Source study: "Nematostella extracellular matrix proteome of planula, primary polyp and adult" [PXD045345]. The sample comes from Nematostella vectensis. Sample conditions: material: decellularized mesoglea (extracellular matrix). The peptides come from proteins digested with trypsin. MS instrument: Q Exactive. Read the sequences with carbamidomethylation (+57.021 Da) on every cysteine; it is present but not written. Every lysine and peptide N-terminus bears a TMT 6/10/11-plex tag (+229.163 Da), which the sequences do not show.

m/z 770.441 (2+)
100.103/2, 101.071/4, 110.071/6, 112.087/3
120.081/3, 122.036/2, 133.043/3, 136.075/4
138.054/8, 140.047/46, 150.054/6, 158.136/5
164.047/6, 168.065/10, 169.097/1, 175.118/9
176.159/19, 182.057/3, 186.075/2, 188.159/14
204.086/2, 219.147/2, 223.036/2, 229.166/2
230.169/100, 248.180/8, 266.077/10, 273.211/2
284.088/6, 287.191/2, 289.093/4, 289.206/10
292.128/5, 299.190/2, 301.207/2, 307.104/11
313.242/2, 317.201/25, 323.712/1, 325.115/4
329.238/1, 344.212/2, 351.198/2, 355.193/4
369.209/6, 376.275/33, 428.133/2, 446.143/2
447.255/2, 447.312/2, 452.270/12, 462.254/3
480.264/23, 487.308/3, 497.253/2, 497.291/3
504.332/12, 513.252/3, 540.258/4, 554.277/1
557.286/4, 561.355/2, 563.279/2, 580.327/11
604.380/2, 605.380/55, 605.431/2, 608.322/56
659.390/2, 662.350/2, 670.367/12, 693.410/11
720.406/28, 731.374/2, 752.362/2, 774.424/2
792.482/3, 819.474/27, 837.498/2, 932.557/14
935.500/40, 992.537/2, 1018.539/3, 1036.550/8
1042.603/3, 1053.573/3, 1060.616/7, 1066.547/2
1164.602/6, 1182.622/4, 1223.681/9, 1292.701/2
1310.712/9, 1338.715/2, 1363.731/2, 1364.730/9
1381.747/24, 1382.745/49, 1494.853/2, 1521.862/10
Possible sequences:
* SYQIVDTQK (0.99)
Modified residues: only the fixed ones
Molecular formula: C63[13C]8H116N14[15N]2O21
Calculated monoisotopic mass: 1538.8710 Da
Backbone bonds with an ion: 8 of 8
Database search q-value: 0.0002
Precursor neutral mass: 1538.867 Da
Ions assigned: 376.28 = y1, 504.33 = y2, 605.38 = y3, 720.41 = y4, 819.47 = y5, 932.56 = y6, 1060.62 = y7, 1223.68 = y8, 317.20 = b1, 480.26 = b2, 608.32 = b3, 935.50 = b6, 1036.55 = b7, 1164.60 = b8, 487.31 = y2-NH3, 1042.60 = y7-H2O, 462.25 = b2-H2O, 1018.54 = b7-H2O, 289.21 = a1, 452.27 = a2, 580.33 = a3, 292.13 = int YQ, 101.07 = imm(Q), 136.08 = imm(Y), 230.17 = whole tag